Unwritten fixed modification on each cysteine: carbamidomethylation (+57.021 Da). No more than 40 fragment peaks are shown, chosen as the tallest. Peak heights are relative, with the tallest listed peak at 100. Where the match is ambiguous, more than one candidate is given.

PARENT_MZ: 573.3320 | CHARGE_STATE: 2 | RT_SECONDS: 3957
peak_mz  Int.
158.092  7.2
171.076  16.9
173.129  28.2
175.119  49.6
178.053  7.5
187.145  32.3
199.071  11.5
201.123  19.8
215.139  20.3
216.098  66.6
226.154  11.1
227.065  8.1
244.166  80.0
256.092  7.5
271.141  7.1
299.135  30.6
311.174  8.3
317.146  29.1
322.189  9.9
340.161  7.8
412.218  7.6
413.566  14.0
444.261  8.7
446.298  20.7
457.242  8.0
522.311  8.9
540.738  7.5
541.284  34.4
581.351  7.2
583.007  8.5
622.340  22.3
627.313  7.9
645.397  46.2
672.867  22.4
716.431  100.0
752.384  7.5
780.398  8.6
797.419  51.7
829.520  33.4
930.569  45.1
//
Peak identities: 446.298 y4 | 645.397 y6 +AQ | 716.431 y7 +A | 829.520 y8 +L | 930.569 y9 +T | 216.098 b2 +TN | 317.146 b3 +T | 199.071 b2-NH3 | 299.135 b3-H2O | 412.218 b4-H2O | 187.145 int(TL-CO) | 215.139 int(TL) | 271.141 int(AAQ)
Proposed peptide: TNTLAAQSVIK [confident, 99%]
PTMs: none
Calculated monoisotopic mass: 1144.6452 Da
Precursor error: +3.7 ppm
Intensity explained: 48%
Bonds covered: 5 of 10
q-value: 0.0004
Source protein: Vesicle transport protein USE1 (Use1, Q9CQ56)
Position in protein: 196-206
Neutral mass: 1144.649 Da

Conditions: Organism(s): Mus musculus. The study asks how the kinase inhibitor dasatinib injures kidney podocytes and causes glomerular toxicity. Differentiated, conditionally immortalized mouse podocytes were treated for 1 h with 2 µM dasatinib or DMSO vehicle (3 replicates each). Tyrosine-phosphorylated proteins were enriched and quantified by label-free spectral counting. Sample details: strain: conditionally immortalized mouse podocyte line; material: differentiated podocytes (cultured cells); treatment: dasatinib; dose: 2 µM; time: 1 h treatment; extract: phosphotyrosine immunoprecipitation, in-gel trypsin digest. enzyme=trypsin. Recorded on Q Exactive.